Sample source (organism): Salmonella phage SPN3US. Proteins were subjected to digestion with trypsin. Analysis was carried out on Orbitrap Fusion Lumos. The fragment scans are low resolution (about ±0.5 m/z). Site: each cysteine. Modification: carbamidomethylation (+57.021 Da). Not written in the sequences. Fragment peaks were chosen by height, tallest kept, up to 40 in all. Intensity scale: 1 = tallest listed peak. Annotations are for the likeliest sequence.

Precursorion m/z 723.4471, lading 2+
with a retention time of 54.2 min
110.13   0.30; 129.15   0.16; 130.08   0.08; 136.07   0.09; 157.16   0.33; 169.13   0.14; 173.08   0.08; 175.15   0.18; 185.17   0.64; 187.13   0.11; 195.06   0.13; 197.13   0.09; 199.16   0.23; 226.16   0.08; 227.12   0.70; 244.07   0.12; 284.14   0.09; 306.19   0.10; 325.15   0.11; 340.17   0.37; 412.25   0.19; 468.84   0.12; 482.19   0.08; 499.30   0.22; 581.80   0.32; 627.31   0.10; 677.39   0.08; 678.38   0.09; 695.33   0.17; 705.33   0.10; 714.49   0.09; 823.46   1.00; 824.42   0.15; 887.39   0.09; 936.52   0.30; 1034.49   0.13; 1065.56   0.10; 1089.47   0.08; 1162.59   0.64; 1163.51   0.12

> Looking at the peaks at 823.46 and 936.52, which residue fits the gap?
The spacing of 113.06 matches leucine or isoleucine (L/I), whose residue mass is 113.08.

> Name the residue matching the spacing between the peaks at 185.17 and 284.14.
The step is 98.97; valine (V) has residue mass 99.07 and matches it.

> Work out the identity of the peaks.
{"499.30": "y4", "627.31": "y5", "823.46": "y7", "412.25": "y7++", "936.52": "y8", "468.84": "y8++", "1065.56": "y9", "1162.59": "y10", "581.80": "y10++", "185.17": "b2", "284.14": "b3", "157.16": "a2", "714.49": "parent-H2O++", "824.42": "y7 13C", "1163.51": "y10 13C"}

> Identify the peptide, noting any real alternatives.
ALVPELPVQPVRK - near certain

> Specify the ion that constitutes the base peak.
m/z 823.46 is assigned as y7, that is, the last 7 residues (PVQPVRK), charge 1+.

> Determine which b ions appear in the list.
b2 and b3.

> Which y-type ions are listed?
y4, y5, y7, y8, y9 and y10.

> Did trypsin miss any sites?
The peptide has 1, after R12.